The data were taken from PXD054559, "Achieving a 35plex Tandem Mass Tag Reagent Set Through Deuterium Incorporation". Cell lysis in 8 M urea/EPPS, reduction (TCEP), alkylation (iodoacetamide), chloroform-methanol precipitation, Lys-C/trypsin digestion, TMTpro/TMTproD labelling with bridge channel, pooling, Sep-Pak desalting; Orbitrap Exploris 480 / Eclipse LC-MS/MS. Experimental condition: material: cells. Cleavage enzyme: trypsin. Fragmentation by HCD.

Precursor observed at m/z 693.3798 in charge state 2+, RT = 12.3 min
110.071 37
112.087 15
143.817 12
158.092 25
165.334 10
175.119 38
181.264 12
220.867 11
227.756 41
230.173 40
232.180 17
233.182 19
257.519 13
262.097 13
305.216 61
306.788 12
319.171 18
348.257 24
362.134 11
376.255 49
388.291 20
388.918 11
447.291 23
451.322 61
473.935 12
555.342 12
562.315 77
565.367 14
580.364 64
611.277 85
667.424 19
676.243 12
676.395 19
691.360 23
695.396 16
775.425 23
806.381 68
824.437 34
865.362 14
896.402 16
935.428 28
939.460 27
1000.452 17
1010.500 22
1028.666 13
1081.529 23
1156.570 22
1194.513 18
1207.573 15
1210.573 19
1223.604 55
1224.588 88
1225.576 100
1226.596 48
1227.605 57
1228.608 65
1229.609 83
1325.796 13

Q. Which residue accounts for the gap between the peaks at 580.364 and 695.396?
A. Taking the difference yields 115.032, in agreement with aspartate (D), residue mass 115.027.

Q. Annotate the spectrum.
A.
451.322 → y1 +K[TMTpro]
580.364 → y2 +E
695.396 → y3 +D
824.437 → y4 +E
939.460 → y5 +D
1010.500 → y6 +A
376.255 → b1 +[TMTpro]-A
447.291 → b2 +A
562.315 → b3 +D
691.360 → b4 +E
806.381 → b5 +D
935.428 → b6 +E
348.257 → a1
305.216 → cleaved tag

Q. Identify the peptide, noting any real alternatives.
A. {"[TMTpro]-AADEDEK[TMTpro]": "very likely"}

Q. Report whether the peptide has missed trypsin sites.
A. It has none.

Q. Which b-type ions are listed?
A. b1, b2, b3, b4, b5 and b6.